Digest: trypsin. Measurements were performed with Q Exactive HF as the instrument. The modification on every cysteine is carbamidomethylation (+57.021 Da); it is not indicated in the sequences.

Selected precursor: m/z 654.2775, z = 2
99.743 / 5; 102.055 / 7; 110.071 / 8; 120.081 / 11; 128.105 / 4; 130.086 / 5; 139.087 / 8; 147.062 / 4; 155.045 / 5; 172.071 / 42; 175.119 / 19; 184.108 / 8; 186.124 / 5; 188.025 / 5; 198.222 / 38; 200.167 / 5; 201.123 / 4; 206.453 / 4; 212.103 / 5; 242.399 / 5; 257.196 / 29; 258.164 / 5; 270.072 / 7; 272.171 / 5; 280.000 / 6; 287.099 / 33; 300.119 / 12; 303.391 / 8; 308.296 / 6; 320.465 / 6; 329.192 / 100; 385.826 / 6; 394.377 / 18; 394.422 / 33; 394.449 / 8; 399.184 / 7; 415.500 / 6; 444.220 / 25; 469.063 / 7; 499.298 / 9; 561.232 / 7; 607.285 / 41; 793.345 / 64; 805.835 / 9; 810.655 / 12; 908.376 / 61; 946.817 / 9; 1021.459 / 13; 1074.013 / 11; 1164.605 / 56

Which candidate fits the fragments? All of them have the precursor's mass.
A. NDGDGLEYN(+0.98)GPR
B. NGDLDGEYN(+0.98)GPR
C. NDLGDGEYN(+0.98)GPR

B.

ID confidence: very high, 99%
Peaks accounted for: 102.055 -> E immonium | 155.045 -> b2-NH3 | 172.071 -> b2 | 175.119 -> y1 | 270.072 -> b3-NH3 | 272.171 -> y2 | 287.099 -> b3 | 329.192 -> y3 | 444.220 -> y4 | 607.285 -> y5 | 793.345 -> y7 | 908.376 -> y8 | 1021.459 -> y9